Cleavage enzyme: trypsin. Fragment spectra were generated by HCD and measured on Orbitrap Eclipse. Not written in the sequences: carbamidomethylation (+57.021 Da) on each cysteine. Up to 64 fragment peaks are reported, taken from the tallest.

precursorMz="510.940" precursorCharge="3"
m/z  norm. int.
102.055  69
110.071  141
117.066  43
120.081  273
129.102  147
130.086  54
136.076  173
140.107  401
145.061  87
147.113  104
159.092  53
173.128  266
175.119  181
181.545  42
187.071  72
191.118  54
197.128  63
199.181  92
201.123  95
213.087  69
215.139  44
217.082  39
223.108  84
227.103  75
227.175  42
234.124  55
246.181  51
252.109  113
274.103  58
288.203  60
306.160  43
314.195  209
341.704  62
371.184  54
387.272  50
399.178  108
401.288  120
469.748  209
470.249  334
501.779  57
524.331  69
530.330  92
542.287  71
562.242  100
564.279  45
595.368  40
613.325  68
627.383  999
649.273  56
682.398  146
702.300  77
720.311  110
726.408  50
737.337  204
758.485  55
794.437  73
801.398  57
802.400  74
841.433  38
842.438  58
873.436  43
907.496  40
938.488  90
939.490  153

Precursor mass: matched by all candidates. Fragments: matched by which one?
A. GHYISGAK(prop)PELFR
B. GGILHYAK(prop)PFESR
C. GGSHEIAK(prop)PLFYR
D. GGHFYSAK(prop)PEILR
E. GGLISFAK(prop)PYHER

D

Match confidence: very likely
Peak annotations: 102.055 -> imm. E | 110.071 -> imm. H | 120.081 -> imm. F | 136.076 -> imm. Y | 175.119 -> y1+ | 252.109 -> b3+ | 288.203 -> y2+ | 314.195 -> y5++ | 371.184 -> a4+ | 399.178 -> b4+ | 401.288 -> y3+ | 530.330 -> y4+ | 562.242 -> b5+ | 627.383 -> y5+ | 649.273 -> b6+ | 702.300 -> b7-H2O+ | 720.311 -> b7+